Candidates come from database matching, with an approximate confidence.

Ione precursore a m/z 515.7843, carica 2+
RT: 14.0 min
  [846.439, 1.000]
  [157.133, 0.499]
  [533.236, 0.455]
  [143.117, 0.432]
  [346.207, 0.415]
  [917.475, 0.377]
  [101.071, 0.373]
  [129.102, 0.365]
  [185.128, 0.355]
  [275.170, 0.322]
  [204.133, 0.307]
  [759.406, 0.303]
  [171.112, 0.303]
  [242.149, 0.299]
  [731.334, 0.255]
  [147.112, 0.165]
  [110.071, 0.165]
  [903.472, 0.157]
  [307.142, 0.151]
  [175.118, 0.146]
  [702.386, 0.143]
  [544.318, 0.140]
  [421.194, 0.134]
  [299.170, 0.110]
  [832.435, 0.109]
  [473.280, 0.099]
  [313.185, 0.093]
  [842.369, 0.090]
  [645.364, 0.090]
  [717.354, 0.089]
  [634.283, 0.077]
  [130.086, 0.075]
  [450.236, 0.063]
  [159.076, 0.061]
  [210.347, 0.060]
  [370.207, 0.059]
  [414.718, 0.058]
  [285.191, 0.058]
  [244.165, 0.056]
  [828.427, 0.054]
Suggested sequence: IASGGTANAIR - confident
Theoretical neutral mass: 1029.5567 Da
Share of listed intensity explained: 41%
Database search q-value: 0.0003
Protein: Bifunctional purine biosynthesis protein ATIC (LOC116304669, A0A6P8ITK9)
Protein positions: 36-46
Termini: one end was not made by the enzyme
Matched peaks:
m/z 175.118: y(1)+
m/z 473.280: y(4)+
m/z 544.318: y(5)+
m/z 645.364: y(6)+
m/z 702.386: y(7)+
m/z 759.406: y(8)+
m/z 846.439: y(9)+
m/z 917.475: y(10)+
m/z 185.128: b(2)+
m/z 828.427: y(9)-H2O+
m/z 414.718: y(9)-H2O++
m/z 450.236: y(10)-H2O++
m/z 157.133: a(2)+
m/z 244.165: a(3)+
m/z 299.170: NAI internal
m/z 370.207: ANAI internal

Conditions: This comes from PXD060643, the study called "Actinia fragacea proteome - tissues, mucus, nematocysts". The sample was sourced from Actinia fragacea. Sample details: extract: SDT buffer protein extract, trypsin digest. The proteins underwent trypsin digestion. Spectra were recorded on Q Exactive HF using HCD fragmentation.